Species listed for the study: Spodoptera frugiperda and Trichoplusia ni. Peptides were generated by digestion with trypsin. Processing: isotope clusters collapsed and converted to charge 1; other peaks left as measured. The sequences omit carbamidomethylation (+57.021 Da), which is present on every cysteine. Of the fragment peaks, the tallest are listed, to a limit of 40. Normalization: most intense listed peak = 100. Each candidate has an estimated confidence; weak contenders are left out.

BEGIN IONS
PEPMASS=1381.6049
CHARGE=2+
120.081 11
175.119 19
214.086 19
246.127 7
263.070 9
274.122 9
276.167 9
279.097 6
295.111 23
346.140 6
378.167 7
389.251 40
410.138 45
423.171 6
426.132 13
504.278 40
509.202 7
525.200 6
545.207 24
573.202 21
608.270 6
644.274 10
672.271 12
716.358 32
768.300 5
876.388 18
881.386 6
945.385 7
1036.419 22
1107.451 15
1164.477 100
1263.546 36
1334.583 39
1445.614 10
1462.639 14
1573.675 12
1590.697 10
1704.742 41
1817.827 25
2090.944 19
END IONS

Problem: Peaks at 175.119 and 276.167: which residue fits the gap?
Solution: Spacing 101.048 -> threonine (T), residue mass 101.048.

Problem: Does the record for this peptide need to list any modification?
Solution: Yes, it has oxidation on M2.

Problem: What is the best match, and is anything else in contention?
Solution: FM[+15.9949]DYVCIINQQAVGACCPDDLTR (0.99)

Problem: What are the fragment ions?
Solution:
y1+	175.119
y2+	276.167
y3+	389.251
y4+	504.278
y6+	716.358
y7+	876.388
y8+	1036.419
y9+	1107.451
y10+	1164.477
y11+	1263.546
y12+	1334.583
y13+	1462.639
y14+	1590.697
y15+	1704.742
y16+	1817.827
y18+	2090.944
b2+	295.111
b3+	410.138
b4+	573.202
b5+	672.271
b7+	945.385
y13-NH3+	1445.614
y14-NH3+	1573.675
b3-CH4SO+	346.140
b4-CH4SO+	509.202
b5-CH4SO+	608.270
b6-CH4SO+	768.300
b7-CH4SO+	881.386
a4+	545.207
a5+	644.274
internal CI-CO	246.127
internal M[+15.9949]D	263.070
internal CI	274.122
internal DY	279.097
internal DYV	378.167
internal YVC	423.171
internal M[+15.9949]DY	426.132
internal M[+15.9949]DYV	525.200
Imm-F	120.081

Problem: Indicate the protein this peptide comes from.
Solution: Phenoloxidase-activating factor 2 (LOC118278218, A0A9R0ERK7, Spodoptera frugiperda), residues 93 to 115.